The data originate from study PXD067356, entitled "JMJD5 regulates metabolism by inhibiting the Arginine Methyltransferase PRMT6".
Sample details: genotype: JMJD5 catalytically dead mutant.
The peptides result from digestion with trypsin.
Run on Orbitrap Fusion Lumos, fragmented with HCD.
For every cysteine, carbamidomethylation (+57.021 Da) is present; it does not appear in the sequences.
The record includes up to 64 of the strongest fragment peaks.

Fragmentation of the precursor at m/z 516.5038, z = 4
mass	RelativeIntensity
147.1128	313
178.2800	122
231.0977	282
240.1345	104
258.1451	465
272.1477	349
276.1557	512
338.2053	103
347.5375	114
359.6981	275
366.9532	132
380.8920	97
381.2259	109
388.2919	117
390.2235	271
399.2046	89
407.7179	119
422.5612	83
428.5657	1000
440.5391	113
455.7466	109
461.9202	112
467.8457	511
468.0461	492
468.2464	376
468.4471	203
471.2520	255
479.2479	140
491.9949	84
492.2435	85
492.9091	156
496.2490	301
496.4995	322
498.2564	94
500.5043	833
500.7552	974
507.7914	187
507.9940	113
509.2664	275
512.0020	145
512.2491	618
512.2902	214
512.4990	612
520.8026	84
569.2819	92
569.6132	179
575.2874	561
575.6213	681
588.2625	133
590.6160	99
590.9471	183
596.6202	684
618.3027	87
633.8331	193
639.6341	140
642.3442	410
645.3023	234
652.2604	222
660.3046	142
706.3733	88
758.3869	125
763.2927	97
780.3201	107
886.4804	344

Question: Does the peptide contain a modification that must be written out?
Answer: Yes, the following: oxidation on M13.

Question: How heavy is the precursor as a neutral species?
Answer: It comes to 2061.986 Da, via (m/z − 1.00728) × 4.

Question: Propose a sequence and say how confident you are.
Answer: ERTRRDLIQDQNM[+15.9949]DEK (confident, 99%)

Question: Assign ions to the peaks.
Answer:
  147.11 y1
  276.16 y2
  652.26 y5
  780.32 y6
  407.72 b6++
  272.15 b6+++
  520.80 b8++
  347.54 b8+++
  390.22 b9+++
  642.34 b10++
  428.57 b10+++
  706.37 b11++
  471.25 b11+++
  509.27 b12+++
  596.62 b14+++
  639.63 b15+++
  258.15 y2-H2O
  588.26 y5-CH4SO
  763.29 y6-NH3
  399.20 b6-NH3++
  455.75 b7-NH3++
  512.29 b8-NH3++
  633.83 b10-NH3++
  500.50 prec-CH4SO++++
  512.00 prec-H2O++++
  512.25 prec-NH3++++
  500.76 prec-CH4SO++++ M+1
  512.50 prec-NH3++++ M+1

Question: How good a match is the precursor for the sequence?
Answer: Calculated m/z: 516.5038; error: 0.0 ppm.

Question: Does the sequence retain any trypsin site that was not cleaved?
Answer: Total missed: 3 (after R2, R4 and R5).